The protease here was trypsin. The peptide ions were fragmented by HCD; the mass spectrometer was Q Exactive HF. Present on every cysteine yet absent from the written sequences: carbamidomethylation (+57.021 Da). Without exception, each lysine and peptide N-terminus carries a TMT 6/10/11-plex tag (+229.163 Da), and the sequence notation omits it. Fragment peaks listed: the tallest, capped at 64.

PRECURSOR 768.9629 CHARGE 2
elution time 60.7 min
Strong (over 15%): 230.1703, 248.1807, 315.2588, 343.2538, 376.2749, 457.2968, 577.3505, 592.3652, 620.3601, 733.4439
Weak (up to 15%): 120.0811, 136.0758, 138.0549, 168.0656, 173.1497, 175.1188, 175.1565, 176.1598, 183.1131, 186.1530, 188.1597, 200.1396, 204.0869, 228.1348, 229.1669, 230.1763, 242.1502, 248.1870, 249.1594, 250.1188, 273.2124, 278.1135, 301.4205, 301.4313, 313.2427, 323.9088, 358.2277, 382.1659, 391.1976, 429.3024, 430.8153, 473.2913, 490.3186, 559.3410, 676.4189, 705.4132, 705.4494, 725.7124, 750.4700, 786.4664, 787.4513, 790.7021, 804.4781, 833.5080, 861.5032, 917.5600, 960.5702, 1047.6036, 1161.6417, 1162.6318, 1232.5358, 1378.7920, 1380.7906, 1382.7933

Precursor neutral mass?
Result 1535.911 Da; calc: (m/z − 1.00728) × 2.

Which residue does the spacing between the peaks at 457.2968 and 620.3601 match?
Here the gap is 163.0633, a match for tyrosine (Y) with its residue mass of 163.0633.

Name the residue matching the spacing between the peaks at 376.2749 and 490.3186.
The residue matching the gap of 114.0437 is asparagine (N), residue mass 114.0429.

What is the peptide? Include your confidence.
LNYIQVSNK (99%)

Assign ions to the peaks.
{"Y immonium": 136.0758, "int. QV-CO": 200.1396, "int. QV": 228.1348, "intact tag": 230.1703, "int. IQ": 242.1502, "int. NY-CO": 250.1188, "int. NY": 278.1135, "a1": 315.2588, "b1": 343.2538, "y1": 376.2749, "int. NYI": 391.1976, "a2": 429.3024, "b2": 457.2968, "y2-NH3": 473.2913, "y2": 490.3186, "y3-H2O": 559.3410, "y3": 577.3505, "a3": 592.3652, "b3": 620.3601, "y4": 676.4189, "a4": 705.4494, "b4": 733.4439, "y5-H2O": 786.4664, "y5-NH3": 787.4513, "y5": 804.4781, "a5": 833.5080, "b5": 861.5032, "y6": 917.5600, "b6": 960.5702, "b7": 1047.6036, "b8": 1161.6417}

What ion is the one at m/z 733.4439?
The signal at m/z 733.4439 corresponds to b4, namely the first 4 residues (LNYI), charge 1+.

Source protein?
Double zinc ribbon and ankyrin repeat-containing protein 1 (Dzank1, Q8C008), residues 555 to 563.

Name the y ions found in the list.
y1, y2, y3, y4, y5 and y6.

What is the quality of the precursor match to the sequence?
The m/z calculates to 768.9611, so the error is +2.3 ppm.